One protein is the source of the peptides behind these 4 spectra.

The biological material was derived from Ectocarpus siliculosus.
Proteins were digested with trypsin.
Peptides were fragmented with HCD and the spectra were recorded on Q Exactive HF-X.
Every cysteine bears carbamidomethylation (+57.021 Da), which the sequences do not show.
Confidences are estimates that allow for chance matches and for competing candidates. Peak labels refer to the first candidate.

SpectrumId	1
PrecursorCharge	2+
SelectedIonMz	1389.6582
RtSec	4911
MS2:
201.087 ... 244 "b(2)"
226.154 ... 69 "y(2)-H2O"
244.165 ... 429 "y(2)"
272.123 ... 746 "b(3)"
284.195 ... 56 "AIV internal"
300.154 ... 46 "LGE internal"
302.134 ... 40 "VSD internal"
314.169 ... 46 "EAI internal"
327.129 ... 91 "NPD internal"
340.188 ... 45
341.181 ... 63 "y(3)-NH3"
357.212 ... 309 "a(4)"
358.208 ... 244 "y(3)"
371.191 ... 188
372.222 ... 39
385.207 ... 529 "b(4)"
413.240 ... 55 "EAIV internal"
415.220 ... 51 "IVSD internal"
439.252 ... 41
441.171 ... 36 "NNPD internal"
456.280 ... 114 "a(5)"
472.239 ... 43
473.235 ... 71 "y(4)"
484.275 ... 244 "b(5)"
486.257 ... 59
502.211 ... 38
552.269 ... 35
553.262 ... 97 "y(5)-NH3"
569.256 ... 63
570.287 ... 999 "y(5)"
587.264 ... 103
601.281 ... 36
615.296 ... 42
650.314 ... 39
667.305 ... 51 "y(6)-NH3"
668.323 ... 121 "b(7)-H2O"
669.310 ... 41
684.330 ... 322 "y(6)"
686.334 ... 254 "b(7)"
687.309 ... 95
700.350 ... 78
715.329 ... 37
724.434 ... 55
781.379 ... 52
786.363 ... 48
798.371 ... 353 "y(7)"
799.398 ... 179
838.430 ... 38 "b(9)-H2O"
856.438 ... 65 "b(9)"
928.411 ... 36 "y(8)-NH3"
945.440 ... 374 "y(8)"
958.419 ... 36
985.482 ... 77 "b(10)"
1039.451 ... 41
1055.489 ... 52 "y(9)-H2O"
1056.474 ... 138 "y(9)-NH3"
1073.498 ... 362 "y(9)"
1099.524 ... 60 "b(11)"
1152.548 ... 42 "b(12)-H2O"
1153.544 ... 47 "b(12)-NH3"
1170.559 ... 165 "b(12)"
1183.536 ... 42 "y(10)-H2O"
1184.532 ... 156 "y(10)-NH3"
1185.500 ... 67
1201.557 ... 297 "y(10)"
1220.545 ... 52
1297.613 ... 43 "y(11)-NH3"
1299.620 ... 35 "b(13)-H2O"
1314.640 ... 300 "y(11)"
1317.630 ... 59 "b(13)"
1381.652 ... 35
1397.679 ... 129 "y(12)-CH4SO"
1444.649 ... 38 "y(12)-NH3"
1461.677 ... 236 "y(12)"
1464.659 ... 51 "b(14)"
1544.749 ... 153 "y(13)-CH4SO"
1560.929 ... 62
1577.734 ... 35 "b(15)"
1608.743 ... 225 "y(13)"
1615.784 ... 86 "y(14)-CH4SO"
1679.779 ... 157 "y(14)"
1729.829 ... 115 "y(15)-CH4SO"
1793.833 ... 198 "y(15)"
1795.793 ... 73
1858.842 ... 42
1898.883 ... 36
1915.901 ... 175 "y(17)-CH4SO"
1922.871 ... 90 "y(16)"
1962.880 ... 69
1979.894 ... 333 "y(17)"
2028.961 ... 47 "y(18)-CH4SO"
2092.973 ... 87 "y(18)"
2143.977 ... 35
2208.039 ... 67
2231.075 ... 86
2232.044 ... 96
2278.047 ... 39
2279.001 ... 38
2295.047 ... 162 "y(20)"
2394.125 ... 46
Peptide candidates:
* AEAIVSDLGENAFM(ox)LQQFNNPDNPK: high, 99%

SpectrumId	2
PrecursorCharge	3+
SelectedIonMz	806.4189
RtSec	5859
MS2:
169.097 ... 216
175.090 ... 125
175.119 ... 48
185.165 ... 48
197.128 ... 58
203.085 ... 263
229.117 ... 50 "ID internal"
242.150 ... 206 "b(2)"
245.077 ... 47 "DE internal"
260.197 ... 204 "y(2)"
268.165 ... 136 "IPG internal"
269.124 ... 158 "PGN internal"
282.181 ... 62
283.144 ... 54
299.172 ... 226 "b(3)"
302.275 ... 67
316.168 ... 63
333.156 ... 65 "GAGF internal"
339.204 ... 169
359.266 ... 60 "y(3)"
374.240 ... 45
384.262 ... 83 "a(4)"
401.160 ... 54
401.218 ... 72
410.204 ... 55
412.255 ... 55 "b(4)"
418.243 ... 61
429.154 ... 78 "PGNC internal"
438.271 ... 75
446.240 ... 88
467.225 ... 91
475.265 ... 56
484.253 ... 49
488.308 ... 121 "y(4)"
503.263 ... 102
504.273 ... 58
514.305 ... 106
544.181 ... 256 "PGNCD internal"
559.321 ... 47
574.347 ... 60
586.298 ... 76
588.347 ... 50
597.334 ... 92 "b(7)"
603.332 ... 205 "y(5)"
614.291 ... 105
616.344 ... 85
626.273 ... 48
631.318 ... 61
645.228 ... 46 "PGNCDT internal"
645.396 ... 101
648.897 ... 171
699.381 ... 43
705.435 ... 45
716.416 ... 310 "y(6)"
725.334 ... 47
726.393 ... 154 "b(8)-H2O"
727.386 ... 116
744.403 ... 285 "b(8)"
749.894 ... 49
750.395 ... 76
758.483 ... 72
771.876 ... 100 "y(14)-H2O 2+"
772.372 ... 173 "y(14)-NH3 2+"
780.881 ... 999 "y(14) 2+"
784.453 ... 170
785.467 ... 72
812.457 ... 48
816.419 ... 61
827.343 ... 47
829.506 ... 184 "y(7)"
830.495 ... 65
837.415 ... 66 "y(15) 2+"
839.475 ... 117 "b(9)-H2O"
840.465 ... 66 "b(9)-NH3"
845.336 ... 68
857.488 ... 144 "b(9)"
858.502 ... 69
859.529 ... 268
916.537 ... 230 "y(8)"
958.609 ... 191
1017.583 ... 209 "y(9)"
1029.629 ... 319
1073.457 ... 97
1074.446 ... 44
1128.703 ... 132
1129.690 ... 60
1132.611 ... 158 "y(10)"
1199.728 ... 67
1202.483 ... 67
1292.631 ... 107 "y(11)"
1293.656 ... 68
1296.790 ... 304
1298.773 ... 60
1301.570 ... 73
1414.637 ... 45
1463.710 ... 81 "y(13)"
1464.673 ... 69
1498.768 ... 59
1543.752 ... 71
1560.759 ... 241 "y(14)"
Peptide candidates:
* IQGIGAGFIPGNCDTSLIDEVLK: high, 99%
Looks chimeric with: AMLPAVAVTLASLGAVK, charge 2, m/z 806.48; its peaks: 203.085: b(2) | 316.168: b(3) | 374.240: y(4) | 645.396: y(7) | 859.529: y(9) | 1029.629: y(11) | 1128.703: y(12) | 1199.728: y(13) | 1296.790: y(14)

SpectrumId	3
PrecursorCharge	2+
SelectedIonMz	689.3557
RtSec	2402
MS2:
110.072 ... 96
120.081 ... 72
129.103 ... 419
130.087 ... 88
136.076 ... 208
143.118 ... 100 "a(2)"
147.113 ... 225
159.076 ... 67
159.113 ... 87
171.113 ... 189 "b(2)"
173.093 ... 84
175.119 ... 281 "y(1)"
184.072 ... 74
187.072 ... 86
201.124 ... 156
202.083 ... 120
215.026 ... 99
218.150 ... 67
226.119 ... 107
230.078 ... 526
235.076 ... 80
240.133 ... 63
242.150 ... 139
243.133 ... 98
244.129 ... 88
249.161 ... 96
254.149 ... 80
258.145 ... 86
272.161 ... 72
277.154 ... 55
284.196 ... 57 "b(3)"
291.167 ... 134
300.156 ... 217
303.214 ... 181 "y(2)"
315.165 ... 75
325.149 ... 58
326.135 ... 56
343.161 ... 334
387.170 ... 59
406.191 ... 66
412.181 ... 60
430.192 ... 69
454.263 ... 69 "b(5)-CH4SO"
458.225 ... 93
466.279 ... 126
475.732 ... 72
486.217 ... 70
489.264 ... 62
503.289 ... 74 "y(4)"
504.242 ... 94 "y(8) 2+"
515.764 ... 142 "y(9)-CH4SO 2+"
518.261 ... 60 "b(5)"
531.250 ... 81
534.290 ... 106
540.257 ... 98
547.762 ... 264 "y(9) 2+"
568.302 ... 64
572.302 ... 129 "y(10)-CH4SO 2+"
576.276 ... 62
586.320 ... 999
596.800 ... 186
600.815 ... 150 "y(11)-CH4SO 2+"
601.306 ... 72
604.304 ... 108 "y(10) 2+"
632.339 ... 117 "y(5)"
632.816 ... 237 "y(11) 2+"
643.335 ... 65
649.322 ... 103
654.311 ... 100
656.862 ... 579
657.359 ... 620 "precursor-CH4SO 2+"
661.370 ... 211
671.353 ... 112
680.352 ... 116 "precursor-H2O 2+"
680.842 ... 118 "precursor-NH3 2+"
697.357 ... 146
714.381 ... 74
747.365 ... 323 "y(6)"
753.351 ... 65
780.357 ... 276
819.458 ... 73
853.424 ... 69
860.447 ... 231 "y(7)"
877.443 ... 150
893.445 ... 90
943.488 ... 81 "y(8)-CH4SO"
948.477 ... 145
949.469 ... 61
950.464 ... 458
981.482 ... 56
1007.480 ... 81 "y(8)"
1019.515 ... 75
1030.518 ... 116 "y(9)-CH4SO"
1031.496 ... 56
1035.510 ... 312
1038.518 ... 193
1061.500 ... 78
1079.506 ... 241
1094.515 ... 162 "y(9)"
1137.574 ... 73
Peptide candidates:
* IGLSM(ox)IDEAEKR: high, 99%
Looks chimeric with: ADIEGIMDKDGSK, charge 2, m/z 689.83; its peaks: 147.113: y(1) | 187.072: b(2) | 291.167: y(3) | 300.156: b(3) | 406.191: y(4) | 486.217: b(5) | 534.290: y(5) | 780.357: y(7) | 893.445: y(8) | 950.464: y(9) | 1079.506: y(10)

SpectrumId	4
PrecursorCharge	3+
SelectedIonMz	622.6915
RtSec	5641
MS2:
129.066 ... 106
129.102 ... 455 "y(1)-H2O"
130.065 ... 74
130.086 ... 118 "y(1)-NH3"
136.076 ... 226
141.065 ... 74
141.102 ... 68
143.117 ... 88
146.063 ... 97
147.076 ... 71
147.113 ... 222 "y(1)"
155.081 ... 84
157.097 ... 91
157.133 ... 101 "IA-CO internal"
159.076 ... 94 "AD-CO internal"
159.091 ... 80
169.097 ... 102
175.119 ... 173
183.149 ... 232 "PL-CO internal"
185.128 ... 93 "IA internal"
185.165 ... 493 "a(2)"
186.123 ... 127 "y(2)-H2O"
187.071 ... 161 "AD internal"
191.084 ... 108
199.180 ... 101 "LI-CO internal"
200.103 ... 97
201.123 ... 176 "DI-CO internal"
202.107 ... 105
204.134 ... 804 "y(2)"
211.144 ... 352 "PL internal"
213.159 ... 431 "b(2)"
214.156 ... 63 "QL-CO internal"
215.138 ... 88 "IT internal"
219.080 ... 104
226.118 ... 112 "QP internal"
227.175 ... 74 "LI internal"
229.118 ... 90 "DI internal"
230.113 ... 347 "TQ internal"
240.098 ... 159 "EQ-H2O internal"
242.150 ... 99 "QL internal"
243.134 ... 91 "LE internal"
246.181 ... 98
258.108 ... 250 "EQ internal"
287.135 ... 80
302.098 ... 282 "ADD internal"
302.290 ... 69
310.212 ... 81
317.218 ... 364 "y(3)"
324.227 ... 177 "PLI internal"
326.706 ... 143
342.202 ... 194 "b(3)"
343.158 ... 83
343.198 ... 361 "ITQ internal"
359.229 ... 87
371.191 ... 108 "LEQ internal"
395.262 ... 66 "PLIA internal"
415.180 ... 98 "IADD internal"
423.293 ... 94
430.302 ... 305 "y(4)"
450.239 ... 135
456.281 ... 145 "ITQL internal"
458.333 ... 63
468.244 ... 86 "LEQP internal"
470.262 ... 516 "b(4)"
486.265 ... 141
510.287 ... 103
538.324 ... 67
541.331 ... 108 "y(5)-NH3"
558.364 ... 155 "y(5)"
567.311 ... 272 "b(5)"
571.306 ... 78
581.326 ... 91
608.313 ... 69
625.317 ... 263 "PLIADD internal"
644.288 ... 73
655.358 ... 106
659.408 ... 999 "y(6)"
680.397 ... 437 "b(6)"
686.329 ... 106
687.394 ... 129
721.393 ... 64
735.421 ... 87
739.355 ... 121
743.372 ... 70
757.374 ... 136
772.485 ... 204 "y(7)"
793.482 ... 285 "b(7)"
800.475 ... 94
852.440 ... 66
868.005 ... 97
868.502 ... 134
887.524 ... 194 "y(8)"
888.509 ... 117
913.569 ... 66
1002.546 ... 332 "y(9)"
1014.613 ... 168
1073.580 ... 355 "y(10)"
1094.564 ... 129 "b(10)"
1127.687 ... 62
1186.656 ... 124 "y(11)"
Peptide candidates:
* VLEQPLIADDITQLIGK: high, 99%

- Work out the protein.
  Cysteine synthase (CYS, D7G5F6).

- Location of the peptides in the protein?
  VLEQPLIADDITQLIGK (21-37), IGLSMIDEAEKR (71-82), AEAIVSDLGENAFMLQQFNNPDNPK (154-178), IQGIGAGFIPGNCDTSLIDEVLK (246-268).

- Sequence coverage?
  In residues: 77 of 345, or 22%.